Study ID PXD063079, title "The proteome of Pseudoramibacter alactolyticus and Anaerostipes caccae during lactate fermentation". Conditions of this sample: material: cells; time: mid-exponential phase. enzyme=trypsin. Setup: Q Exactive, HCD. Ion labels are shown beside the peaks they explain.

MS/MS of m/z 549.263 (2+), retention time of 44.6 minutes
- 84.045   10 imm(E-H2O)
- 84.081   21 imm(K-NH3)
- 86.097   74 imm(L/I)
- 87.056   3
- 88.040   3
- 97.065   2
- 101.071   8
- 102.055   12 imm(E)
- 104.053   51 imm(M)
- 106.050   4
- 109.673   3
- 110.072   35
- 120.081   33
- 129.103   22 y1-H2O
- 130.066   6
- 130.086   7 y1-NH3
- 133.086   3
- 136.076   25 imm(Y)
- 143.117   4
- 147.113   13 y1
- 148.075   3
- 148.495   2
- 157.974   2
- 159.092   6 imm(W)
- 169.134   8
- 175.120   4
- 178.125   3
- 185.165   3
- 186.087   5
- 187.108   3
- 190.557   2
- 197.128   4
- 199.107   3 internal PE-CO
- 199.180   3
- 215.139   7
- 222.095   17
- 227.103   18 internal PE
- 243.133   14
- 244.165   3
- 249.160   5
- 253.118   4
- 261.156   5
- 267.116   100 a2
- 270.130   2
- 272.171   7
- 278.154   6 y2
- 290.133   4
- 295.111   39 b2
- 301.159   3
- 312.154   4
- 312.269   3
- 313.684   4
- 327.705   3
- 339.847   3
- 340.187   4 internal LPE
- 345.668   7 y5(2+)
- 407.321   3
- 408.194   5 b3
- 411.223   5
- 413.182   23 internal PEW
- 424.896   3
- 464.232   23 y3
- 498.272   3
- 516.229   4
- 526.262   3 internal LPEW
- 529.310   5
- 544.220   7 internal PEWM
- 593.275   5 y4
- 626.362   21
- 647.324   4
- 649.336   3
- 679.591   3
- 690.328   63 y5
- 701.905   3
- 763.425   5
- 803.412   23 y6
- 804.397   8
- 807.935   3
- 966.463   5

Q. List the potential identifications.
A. MYLPEWMK, probability 0.99

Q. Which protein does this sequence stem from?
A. ABC transporter, ATP-binding protein (ANACAC_00926, B0MBY3, Anaerostipes caccae), residues 88 to 95.

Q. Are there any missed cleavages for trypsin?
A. No, none.